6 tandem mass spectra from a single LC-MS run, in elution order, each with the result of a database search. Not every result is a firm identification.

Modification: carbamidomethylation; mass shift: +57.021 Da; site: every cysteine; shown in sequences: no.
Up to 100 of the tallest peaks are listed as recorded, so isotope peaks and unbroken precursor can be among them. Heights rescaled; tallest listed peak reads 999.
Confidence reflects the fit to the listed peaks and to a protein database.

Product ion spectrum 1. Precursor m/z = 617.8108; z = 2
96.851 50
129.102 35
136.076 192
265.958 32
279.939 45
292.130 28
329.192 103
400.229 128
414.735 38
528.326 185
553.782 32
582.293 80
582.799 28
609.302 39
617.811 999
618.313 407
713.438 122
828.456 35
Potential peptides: {"AGYDN[+0.9840]GKKAPGR": 0.99}
Intensity explained: 94% | Bonds covered: 8 of 11 | Neutral mass: 1233.607 Da
Annotation: {"329.19": "y3", "400.23": "y4", "528.33": "y5", "713.44": "y7", "828.46": "y8", "414.74": "y8^2", "553.78": "y10^2", "582.29": "y11^2", "292.13": "b3", "609.30": "precursor-NH3^2", "617.81": "precursor^2", "136.08": "Imm-Y", "582.80": "y11^2 iso1", "618.31": "precursor^2 iso1"}

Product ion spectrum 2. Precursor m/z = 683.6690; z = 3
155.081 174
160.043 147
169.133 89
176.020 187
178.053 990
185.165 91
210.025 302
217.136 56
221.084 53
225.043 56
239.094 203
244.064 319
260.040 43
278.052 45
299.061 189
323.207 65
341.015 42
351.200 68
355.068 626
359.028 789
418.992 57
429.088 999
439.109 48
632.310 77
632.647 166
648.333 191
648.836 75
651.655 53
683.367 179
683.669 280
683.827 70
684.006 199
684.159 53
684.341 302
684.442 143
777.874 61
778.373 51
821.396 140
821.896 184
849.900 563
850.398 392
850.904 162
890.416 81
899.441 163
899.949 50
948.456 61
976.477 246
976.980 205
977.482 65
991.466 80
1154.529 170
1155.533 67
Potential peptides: {"PGPVGSGSDFGRKPNSGYGGR": 0.90}
Intensity explained: 39% | Bonds covered: 7 of 20 | Neutral mass: 2047.985 Da
Annotation: {"648.33": "y12^2", "777.87": "y15^2", "821.40": "y16^2", "849.90": "y17^2", "899.44": "y18^2", "632.31": "y19^3", "976.48": "y20^2", "155.08": "b2", "351.20": "b4", "890.42": "y18-H2O^2", "323.21": "a4", "683.67": "precursor^3", "632.65": "y19^3 iso1", "648.84": "y12^2 iso1", "684.01": "precursor^3 iso1", "684.34": "precursor^3 iso2", "778.37": "y15^2 iso1", "821.90": "y16^2 iso1", "850.40": "y17^2 iso1", "850.90": "y17^2 iso2", "899.95": "y18^2 iso1", "976.98": "y20^2 iso1", "977.48": "y20^2 iso2"}

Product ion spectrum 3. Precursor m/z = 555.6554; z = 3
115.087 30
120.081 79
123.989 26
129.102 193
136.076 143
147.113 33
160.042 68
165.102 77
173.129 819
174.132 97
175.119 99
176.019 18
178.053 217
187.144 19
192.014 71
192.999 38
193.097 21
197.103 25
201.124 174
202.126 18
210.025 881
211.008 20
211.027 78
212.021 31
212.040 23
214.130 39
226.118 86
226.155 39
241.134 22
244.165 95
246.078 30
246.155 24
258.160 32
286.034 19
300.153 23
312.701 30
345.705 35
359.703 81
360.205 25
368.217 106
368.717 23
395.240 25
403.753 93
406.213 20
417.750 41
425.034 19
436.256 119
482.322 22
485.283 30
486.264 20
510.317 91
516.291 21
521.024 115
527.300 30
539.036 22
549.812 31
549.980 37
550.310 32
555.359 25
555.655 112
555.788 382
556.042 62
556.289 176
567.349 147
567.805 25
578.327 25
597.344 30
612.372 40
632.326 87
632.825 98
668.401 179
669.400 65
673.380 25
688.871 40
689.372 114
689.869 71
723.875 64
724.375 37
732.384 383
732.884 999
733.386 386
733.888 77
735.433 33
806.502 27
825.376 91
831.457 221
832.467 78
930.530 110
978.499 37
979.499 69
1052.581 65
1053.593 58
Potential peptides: {"GRPKAPQVYTIP[+15.9949]PPK": 0.35, "GRPKAPQVYTIPP[+15.9949]PK": 0.35, "none of these": 0.30}
Neutral mass: 1663.944 Da
Annotation for the first candidate: {"147.11": "y1", "244.17": "y2", "567.35": "y5", "668.40": "y6", "831.46": "y7", "930.53": "y8", "578.33": "y10^2", "214.13": "b2", "510.32": "b5", "735.43": "b7", "368.22": "b7^2", "417.75": "b8^2", "549.81": "b10^2", "129.10": "y1-H2O", "226.16": "y2-H2O", "436.26": "y4-H2O", "197.10": "b2-NH3", "359.70": "b7-NH3^2", "597.34": "b11-H2O^2", "482.32": "a5", "549.98": "precursor-NH3^3", "555.66": "precursor^3", "136.08": "Imm-Y", "360.21": "b7-NH3^2 iso1", "368.72": "b7^2 iso1", "550.31": "precursor-NH3^3 iso1", "669.40": "y6 iso1", "832.47": "y7 iso1"}

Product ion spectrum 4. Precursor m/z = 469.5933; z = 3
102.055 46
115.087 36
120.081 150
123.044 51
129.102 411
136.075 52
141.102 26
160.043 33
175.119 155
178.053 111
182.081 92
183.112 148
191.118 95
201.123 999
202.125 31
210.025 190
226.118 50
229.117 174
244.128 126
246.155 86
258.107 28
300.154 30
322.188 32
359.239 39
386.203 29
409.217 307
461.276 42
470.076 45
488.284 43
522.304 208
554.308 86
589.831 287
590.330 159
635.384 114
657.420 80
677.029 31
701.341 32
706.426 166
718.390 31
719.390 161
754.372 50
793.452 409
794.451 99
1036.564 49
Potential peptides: {"DLAADKSALLSFR": 0.99}
Intensity explained: 67% | Bonds covered: 11 of 12 | Neutral mass: 1405.758 Da
Annotation: {"175.12": "y1", "322.19": "y2", "409.22": "y3", "522.30": "y4", "635.38": "y5", "706.43": "y6", "793.45": "y7", "461.28": "y8^2", "1036.56": "y9", "554.31": "y10^2", "589.83": "y11^2", "229.12": "b2", "300.15": "b3", "701.34": "b7", "754.37": "b8-H2O", "201.12": "a2", "244.13": "internal DK", "258.11": "internal AAD", "386.20": "internal AADK", "120.08": "Imm-F", "202.13": "a2 iso1", "590.33": "y11^2 iso1", "794.45": "y7 iso1"}

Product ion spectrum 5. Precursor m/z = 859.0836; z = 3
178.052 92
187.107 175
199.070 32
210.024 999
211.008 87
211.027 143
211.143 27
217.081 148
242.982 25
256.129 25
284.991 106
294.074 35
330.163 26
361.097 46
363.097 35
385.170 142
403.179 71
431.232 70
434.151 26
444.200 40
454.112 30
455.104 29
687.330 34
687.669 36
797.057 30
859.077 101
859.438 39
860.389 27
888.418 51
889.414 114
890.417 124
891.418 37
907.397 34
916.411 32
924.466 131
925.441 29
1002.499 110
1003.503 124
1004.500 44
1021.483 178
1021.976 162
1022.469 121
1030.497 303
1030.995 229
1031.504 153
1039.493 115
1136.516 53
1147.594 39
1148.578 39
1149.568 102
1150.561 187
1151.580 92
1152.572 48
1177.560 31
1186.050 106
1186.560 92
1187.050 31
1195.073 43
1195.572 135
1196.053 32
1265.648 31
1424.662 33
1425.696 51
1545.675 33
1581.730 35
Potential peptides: {"SVSELPIMHQDWLN[+0.9840]GKEFKCR": 0.85, "none of these": 0.15}
Intensity explained: 33% | Bonds covered: 7 of 20 | Neutral mass: 2574.229 Da
Annotation: {"924.47": "y7", "1039.49": "y8", "1581.73": "y12", "925.44": "y14^2", "1030.50": "y16^2", "1195.07": "y19^2", "187.11": "b2", "403.18": "b4", "1021.48": "y8-H2O", "916.41": "y14-H2O^2", "1186.05": "y19-H2O^2", "256.13": "b3-H2O", "385.17": "b4-H2O", "859.08": "precursor^3", "330.16": "internal SEL", "1031.00": "y16^2 iso1", "1031.50": "y16^2 iso2", "1186.56": "y19-H2O^2 iso1"}

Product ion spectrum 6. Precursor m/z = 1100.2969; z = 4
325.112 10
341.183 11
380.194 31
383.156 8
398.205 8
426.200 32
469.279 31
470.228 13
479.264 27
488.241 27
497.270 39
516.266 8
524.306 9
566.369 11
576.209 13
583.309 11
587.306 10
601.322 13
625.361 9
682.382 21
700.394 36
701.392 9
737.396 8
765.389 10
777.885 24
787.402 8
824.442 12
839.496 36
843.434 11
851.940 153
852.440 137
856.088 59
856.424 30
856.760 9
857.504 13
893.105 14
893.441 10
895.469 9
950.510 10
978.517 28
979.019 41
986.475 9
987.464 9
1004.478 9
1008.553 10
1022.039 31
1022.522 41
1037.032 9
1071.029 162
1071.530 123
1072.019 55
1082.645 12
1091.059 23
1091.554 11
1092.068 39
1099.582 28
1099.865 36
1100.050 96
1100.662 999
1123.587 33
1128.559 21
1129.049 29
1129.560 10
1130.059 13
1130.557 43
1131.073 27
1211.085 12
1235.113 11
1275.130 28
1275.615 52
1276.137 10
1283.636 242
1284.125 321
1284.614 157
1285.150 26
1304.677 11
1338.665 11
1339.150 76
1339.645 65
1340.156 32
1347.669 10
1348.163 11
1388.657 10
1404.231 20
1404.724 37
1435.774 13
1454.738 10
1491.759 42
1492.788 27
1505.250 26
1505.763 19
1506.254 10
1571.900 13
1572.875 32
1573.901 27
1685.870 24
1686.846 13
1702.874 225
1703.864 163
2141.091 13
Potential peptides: {"ALSTDLVSNMNELTTLQPNVDPDVCHKDLESEEIQSVKK as its M+1 isotope": 0.85, "none of these": 0.15}
Intensity explained: 30% | Bonds covered: 13 of 38 | Neutral mass: 4397.158 Da (M+1 peak)
Annotation: {"1022.52": "y17^2", "2141.09": "y18", "1071.03": "y18^2", "1128.56": "y19^2", "1235.11": "y21^2", "1283.64": "y22^2", "856.09": "y22^3", "1347.67": "y23^2", "1404.23": "y24^2", "1454.74": "y25^2", "1505.25": "y26^2", "488.24": "b5", "601.32": "b6", "700.39": "b7", "1275.62": "b12", "1388.66": "b13", "1275.13": "y22-NH3^2", "1338.67": "y23-H2O^2", "1339.15": "y23-NH3^2", "470.23": "b5-H2O", "583.31": "b6-H2O", "682.38": "b7-H2O", "1685.87": "b16-H2O", "1686.85": "b16-NH3", "1100.05": "precursor^4", "426.20": "internal PNVD", "701.39": "b7 iso1", "856.42": "y22^3 iso1", "856.76": "y22^3 iso2", "1071.53": "y18^2 iso1", "1339.65": "y23-NH3^2 iso1", "1340.16": "y23-NH3^2 iso2", "1348.16": "y23^2 iso1", "1404.72": "y24^2 iso1", "1505.76": "y26^2 iso1", "1506.25": "y26^2 iso2"}

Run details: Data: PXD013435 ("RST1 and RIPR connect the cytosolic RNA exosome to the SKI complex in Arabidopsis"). The sample analysed here came from Arabidopsis thaliana. Flower buds lysed in Tris/NaCl/Triton buffer; anti-GFP (or anti-HA control) magnetic microbead IP on MACS columns; on-bead elution, trypsin digestion; nanoLC-MS/MS on EASY-nLC 1000 with Q Exactive Plus. Proteolysis was carried out with trypsin.